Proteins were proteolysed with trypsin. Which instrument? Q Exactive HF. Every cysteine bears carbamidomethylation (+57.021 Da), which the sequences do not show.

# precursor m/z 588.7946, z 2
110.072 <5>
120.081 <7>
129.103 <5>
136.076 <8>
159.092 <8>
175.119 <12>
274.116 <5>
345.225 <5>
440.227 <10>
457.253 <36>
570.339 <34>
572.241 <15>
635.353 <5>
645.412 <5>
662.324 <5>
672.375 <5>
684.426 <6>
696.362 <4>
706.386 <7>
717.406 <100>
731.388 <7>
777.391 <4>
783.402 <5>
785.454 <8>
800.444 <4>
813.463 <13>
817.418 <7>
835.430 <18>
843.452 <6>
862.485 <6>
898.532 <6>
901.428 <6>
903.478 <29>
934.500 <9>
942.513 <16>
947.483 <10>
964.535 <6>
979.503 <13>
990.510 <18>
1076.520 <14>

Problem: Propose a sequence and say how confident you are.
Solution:
1. DASWFLPNAR [99%]

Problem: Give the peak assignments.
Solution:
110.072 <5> ?
120.081 <7> Imm-F
129.103 <5> ?
136.076 <8> ?
159.092 <8> Imm-W
175.119 <12> y1
274.116 <5> ?
345.225 <5> ?
440.227 <10> y4-NH3
457.253 <36> y4
570.339 <34> y5
572.241 <15> ?
635.353 <5> ?
645.412 <5> ?
662.324 <5> ?
672.375 <5> ?
684.426 <6> ?
696.362 <4> ?
706.386 <7> ?
717.406 <100> y6
731.388 <7> ?
777.391 <4> ?
783.402 <5> ?
785.454 <8> ?
800.444 <4> ?
813.463 <13> ?
817.418 <7> ?
835.430 <18> ?
843.452 <6> ?
862.485 <6> ?
898.532 <6> ?
901.428 <6> ?
903.478 <29> y7
934.500 <9> ?
942.513 <16> ?
947.483 <10> ?
964.535 <6> ?
979.503 <13> ?
990.510 <18> y8
1076.520 <14> ?

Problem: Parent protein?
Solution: Putative transmembrane protein (BN1205_066150, B9Q7Q4, Toxoplasma gondii), residues 197 to 206.

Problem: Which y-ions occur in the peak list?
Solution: y1, y4, y5, y6, y7 and y8.